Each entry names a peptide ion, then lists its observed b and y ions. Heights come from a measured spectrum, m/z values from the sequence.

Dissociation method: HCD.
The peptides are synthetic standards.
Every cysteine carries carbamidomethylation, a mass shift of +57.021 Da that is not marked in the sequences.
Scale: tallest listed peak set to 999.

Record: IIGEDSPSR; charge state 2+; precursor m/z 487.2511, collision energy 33
175.12;203 y1
227.18;74 b2
262.15;11 y2
284.20;18 b3
359.20;19 y3
413.24;10 b4
430.71;12 y8^2+
446.24;233 y4
561.26;118 y5
690.31;36 y6
747.33;999 y7
860.41;138 y8

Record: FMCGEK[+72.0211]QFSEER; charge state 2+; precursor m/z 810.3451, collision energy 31
175.12;523 y1
279.12;588 b2
304.16;511 y2
433.20;327 y3
496.17;239 b4
520.24;767 y4
562.76;4 y8^2+
591.28;22 y9^2+
625.21;6 b5
658.77;4 b10^2+
667.30;962 y5
795.36;895 y6
995.48;783 y7
1100.45;18 b8
1124.52;289 y8
1181.54;999 y9

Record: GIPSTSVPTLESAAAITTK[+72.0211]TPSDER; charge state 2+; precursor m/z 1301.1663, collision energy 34
175.12;785 y1
304.16;846 y2
603.27;512 y5
704.32;274 y6
1106.53;624 y9
1219.62;453 y10
1361.69;999 y12
1519.76;288 y14
1648.80;237 y15
1959.99;963 y18

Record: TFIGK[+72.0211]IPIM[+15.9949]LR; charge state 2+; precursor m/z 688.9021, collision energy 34
175.12;906 y1
249.12;862 b2
288.20;125 y2
645.38;999 y5
758.46;244 y6
1015.60;546 y8
1128.68;136 y9

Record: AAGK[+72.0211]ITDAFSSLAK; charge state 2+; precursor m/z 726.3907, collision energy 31
143.08;265 b2
147.11;374 y1
200.10;40 b3
218.15;166 y2
331.23;69 y3
362.21;130 y7^2+
400.22;494 b4
418.27;215 y4
419.72;30 y8^2+
505.30;102 y5
513.30;146 b5
526.78;4 y10^2+
561.28;71 b11^2+
626.84;24 y11^2+
652.37;103 y6
723.40;153 y7
729.38;8 b7
800.41;123 b8
838.43;189 y8
939.48;999 y9
947.48;136 b9
1052.56;728 y10
1252.68;35 y11
1309.70;82 y12
1380.74;15 y13

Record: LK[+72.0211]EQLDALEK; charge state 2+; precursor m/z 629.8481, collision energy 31
147.11;487 y1
276.16;246 y2
314.21;835 b2
389.24;178 y3
408.73;16 y7^2+
435.73;2 b7^2+
443.25;248 b3
460.28;299 y4
473.25;13 y8^2+
571.31;50 b4
573.31;296 y9^2+
575.30;233 y5
688.39;168 y6
799.42;329 b6
816.45;302 y7
870.46;23 b7
945.49;999 y8
983.54;5 b8
1145.60;130 y9

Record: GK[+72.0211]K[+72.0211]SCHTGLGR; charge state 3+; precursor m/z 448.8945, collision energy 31
175.12;315 y1
232.14;271 y2
252.15;38 y5^2+
258.14;779 b2
320.68;466 y6^2+
345.22;106 y3
353.17;21 b5^2+
402.25;776 y4
421.69;49 b6^2+
458.26;269 b3
472.22;17 b7^2+
500.73;25 b8^2+
503.29;999 y5
544.27;30 y9^2+
557.27;80 b9^2+
640.35;435 y6

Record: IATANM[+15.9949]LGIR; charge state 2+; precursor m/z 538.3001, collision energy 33
175.12;303 y1
185.13;685 b2
286.18;175 b3
288.20;64 y2
303.18;21 y5^2+
345.22;483 y3
360.20;112 y6^2+
395.72;79 y7^2+
446.24;116 y8^2+
458.31;393 y4
481.76;34 y9^2+
605.34;212 y5
719.39;691 y6
790.42;547 y7
891.47;999 y8
962.51;543 y9

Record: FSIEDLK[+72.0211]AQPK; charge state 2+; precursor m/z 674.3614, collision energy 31
147.11;603 y1
235.11;748 b2
244.17;999 y2
348.19;127 b3
372.22;149 y3
378.73;33 y6^2+
443.26;410 y4
477.23;7 b4
500.77;22 y8^2+
552.78;60 b9^2+
557.31;107 y9^2+
592.26;63 b5
643.38;474 y5
705.35;19 b6
756.46;199 y6
871.49;623 y7
905.46;30 b7
976.50;36 b8
1000.53;720 y8
1113.61;404 y9
1200.65;247 y10

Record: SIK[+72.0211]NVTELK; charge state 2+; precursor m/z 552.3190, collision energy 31
147.11;231 y1
201.12;360 b2
258.14;16 b4^2+
260.20;265 y2
352.20;1 y6^2+
358.20;1 b6^2+
389.24;84 y3
401.24;157 b3
452.26;293 y7^2+
490.29;230 y4
508.80;54 y8^2+
515.28;61 b4
589.36;155 y5
614.35;36 b5
703.40;578 y6
844.44;1 b7
903.51;999 y7
1016.60;3 y8

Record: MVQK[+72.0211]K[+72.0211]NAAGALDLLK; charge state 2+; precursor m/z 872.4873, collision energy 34
147.11;373 y1
231.12;339 b2
260.20;349 y2
359.17;432 b3
373.28;283 y3
488.31;314 y4
559.29;296 b4
601.39;281 y5
672.43;126 y6
729.45;627 y7
759.41;92 b5
800.49;487 y8
871.52;460 y9
944.49;68 b7
985.57;999 y10
1143.58;51 b10
1185.68;783 y11
1385.80;442 y12
1513.86;61 y13